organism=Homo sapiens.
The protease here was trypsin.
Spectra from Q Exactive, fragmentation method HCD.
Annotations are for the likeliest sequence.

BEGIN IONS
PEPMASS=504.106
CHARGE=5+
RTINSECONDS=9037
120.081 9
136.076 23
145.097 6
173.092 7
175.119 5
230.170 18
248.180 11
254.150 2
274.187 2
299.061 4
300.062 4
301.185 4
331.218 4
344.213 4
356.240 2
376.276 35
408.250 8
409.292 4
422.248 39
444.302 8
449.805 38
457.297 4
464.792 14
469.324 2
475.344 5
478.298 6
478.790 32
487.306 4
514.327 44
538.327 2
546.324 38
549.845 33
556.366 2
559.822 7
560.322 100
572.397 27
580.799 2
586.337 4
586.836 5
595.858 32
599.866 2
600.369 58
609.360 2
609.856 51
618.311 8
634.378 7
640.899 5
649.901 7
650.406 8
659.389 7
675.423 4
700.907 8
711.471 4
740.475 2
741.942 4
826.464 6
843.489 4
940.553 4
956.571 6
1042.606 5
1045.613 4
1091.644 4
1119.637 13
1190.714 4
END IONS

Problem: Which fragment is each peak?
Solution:
376.28	y1
475.34	y2
572.40	y3
449.81	y6 2+
514.33	y7 2+
549.85	y8 2+
600.37	y9 2+
649.90	y10 2+
344.21	b1
301.19	b3 2+
843.49	b5
422.25	b5 2+
956.57	b6
478.79	b6 2+
1119.64	b7
560.32	b7 2+
609.86	b8 2+
659.39	b9 2+
711.47	y4-NH3
356.24	y4-NH3 2+
640.90	y10-H2O 2+
826.46	b5-NH3
700.91	b10-H2O 2+
1091.64	a7
145.10	int. TA-CO
173.09	int. TA
136.08	imm(Y)
230.17	whole tag
650.41	y10 2+ isotope

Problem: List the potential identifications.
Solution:
#1 [TMT6plex]-NTRLEIYVVTAEGLRPVK[TMT6plex] (99%)

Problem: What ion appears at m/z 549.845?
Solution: It is y8 2+ at m/z 549.845: the last 8 residues (AEGLRPVK), charge 2+.

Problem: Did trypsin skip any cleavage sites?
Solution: The sequence shows 1: after R3.

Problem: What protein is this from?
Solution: DNA damage-binding protein 1 (DDB1, Q16531), residues 36 to 53.